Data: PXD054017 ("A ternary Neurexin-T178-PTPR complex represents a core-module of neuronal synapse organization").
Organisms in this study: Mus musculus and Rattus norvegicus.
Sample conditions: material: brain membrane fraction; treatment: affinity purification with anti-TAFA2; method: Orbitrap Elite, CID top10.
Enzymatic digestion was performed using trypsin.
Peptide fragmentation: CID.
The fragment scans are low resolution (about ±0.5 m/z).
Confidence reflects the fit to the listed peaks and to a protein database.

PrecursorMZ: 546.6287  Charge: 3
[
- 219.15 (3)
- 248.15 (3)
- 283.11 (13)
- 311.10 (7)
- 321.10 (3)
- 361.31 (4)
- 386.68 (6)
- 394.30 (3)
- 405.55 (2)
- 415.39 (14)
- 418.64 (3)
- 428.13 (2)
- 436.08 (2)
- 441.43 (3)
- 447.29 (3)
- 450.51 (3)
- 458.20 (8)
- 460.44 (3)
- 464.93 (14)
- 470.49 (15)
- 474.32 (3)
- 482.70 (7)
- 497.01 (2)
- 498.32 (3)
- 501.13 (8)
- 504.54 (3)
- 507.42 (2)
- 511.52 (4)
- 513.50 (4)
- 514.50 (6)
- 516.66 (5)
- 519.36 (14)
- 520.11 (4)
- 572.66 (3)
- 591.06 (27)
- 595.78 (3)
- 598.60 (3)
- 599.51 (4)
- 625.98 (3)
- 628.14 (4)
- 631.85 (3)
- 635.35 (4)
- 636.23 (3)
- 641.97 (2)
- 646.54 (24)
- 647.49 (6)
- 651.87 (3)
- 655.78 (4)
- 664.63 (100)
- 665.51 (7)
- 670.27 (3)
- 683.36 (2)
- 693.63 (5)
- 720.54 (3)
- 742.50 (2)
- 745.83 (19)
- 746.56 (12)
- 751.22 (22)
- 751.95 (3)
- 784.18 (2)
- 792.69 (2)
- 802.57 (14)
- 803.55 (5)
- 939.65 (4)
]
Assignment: M[+15.9949]YFIQHGVVSVLTK (very high)
Chemical formula: C76H120N18O20S
Bonds covered: 8 of 13
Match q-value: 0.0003
Neutral mass: 1636.864 Da
Order taken from the database: M1-Y2, I4-Q5, G7-V8, V9-S10, T13-K14
Explained peaks:
ion	m/z
y2	248.15
a2	283.11
b2	311.10
y3	361.31
b3	458.20
y4	460.44
y9 2+	470.49
y11 2+	591.06
y6	646.54
y6 13C	647.49
y12 2+	664.63
y13 2+ or y7	745.83
y8	802.57
y8 13C	803.55
y9	939.65